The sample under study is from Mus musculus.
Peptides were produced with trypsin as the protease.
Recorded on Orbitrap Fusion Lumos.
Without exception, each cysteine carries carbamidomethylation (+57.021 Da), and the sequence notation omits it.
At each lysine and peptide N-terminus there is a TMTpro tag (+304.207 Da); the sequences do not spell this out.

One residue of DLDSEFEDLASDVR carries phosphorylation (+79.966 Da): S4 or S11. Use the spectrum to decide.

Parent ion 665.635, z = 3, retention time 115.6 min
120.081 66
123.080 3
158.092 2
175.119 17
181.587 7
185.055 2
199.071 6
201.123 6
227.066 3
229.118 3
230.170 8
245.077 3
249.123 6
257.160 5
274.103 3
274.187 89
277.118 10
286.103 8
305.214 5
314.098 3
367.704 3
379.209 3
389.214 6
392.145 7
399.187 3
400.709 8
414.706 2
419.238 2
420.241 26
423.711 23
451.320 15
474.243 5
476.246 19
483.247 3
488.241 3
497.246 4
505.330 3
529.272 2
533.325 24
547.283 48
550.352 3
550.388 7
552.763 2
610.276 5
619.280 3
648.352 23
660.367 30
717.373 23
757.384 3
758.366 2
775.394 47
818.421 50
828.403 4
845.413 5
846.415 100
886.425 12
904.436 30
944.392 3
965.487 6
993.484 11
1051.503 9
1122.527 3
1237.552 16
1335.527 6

Assigned site S4: DLDS[Phospho]EFEDLASDVR. Evidence: y5 at 547.283, y6 at 660.367 and y7 at 775.394. Fits S4. Does not fit S11.

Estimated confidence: 99%
Fragment ions: 120.08 [F immonium], 158.09 [y1-NH3], 175.12 [y1], 201.12 [internal-LD-CO], 227.07 [internal-ED-H2O], 229.12 [internal-LD], 245.08 [internal-ED], 249.12 [internal-EF-CO], 257.16 [y2-NH3], 274.10 [internal-ASD], 274.19 [y2], 277.12 [internal-EF], 305.21 [intact tag], 389.21 [y3], 392.15 [internal-FED], 420.24 [b1], 476.25 [y4], 505.33 [a2], 529.27 [y5-H2O], 533.33 [b2], 547.28 [y5], 648.35 [b3], 660.37 [y6], 717.37 [b4-H3PO4], 757.38 [y7-H2O], 758.37 [y7-NH3], 775.39 [y7], 846.42 [b5-H3PO4], 886.43 [y8-H2O], 904.44 [y8], 944.39 [b5], 993.48 [b6-H3PO4], 1051.50 [y9], 1122.53 [b7-H3PO4], 1237.55 [b8-H3PO4], 1335.53 [b8]